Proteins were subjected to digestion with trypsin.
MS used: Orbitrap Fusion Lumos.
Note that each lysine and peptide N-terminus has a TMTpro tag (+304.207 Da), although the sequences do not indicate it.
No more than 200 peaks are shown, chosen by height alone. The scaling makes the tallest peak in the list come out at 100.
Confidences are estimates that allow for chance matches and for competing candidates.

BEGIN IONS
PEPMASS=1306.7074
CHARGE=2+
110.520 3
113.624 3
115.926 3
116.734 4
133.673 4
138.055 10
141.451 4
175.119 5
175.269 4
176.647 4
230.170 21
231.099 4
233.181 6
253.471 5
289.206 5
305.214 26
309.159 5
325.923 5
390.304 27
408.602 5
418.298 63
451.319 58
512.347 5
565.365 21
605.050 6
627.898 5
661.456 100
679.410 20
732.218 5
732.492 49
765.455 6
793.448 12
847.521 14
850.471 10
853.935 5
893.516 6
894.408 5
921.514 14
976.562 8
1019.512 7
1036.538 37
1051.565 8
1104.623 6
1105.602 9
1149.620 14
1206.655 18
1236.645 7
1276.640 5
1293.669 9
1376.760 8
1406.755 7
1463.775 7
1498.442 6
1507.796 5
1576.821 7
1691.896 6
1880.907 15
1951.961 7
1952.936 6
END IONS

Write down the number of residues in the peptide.
The peptide has 19 residues.

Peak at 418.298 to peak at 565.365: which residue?
The gap amounts to 147.067; the matching residue is phenylalanine (F) at residue mass 147.068.

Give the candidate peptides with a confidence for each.
IFNNGADLSGITEEN(deam)APLK, confident, 99%

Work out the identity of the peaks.
y1 451.319, y3 661.456, y4 732.492, y5 847.521, y6 976.562, y7 1105.602, y8 1206.655, y10 1376.760, y11 1463.775, y13 1691.896, b1 418.298, b2 565.365, b3 679.410, b4 793.448, b5 850.471, b6 921.514, b7 1036.538, b8 1149.620, b9 1236.645, b10 1293.669, b11 1406.755, b12 1507.796, b15 1880.907, b16 1951.961, b7-NH3 1019.512, b10-NH3 1276.640, a1 390.304, a4 765.455, a6 893.516, int. TE 231.099, whole tag 305.214

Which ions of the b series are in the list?
b1, b2, b3, b4, b5, b6, b7, b8, b9, b10, b11, b12, b15 and b16.

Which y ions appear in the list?
y1, y3, y4, y5, y6, y7, y8, y10, y11 and y13.